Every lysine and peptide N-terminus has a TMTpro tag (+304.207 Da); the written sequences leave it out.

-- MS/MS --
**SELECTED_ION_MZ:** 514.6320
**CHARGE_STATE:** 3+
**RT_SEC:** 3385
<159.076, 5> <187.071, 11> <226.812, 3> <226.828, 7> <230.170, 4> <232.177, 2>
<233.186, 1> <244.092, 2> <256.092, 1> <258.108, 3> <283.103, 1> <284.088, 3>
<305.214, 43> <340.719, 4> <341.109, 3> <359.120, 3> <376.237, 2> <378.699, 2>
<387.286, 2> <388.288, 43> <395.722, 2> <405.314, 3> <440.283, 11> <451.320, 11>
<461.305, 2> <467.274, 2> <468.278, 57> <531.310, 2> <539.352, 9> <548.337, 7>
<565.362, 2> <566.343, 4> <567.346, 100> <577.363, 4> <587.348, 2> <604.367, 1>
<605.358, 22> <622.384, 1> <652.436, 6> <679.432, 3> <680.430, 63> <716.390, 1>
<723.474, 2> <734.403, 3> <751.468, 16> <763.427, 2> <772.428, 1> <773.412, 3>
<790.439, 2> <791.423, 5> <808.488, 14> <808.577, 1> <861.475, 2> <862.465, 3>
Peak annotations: none
Candidate: unidentified
Precursor neutral mass: 1540.874 Da

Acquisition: Proteolysis: trypsin. Mass spectrometer: Orbitrap Fusion Lumos.